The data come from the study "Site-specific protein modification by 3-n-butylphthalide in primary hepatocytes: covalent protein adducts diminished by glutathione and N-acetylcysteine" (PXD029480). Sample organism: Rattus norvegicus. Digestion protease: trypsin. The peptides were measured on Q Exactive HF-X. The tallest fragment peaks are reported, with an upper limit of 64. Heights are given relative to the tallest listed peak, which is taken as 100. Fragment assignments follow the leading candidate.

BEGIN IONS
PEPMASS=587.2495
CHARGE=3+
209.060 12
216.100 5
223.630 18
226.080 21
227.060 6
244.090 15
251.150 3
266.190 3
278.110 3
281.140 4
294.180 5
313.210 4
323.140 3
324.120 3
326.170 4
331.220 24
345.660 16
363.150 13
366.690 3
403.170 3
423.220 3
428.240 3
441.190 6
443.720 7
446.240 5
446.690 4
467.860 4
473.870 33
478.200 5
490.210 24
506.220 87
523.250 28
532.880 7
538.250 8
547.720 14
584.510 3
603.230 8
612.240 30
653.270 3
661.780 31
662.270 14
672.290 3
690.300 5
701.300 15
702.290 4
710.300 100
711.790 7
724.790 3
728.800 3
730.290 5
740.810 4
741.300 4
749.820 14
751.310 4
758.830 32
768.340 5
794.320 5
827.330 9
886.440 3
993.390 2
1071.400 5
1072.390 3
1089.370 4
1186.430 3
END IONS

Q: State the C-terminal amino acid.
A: Arginine, i.e. R.

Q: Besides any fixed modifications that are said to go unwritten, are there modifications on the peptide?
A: No, none to report.

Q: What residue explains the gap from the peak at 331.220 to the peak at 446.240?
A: Observed 115.020, residue mass 115.027, matched to aspartate (D).

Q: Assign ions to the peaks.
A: y2 +RR (331.220) | y3 +D (446.240) | y3^2 (223.630) | y4^2 +D (281.140) | y5^2 +E (345.660) | y6^2 +D (403.170) | y7^2 +S (446.690) | y8^2 +S (490.210) | y9^2 +D (547.720) | y10^2 +E (612.240) | y11^2 +V (661.780) | y12^2 +P (710.300) | y12^3 (473.870) | y13^2 +P (758.830) | y13^3 (506.220) | b2 +EN (244.090) | y2-18 (313.210) | y3-18 (428.240) | y10-18^2 (603.230) | y11-17^2 (653.270) | y12-18^2 (701.300) | y13-18^2 (749.820) | b2-18 (226.080) | b3-18 (323.140) | b3-17 (324.120) | a2 (216.100) | int(PPV) (294.180) | int(PVE) (326.170) | int(PPVE) (423.220) | int(PPVED) (538.250)

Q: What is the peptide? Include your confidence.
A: ENPPVEDSSDEDDRR, probability 0.99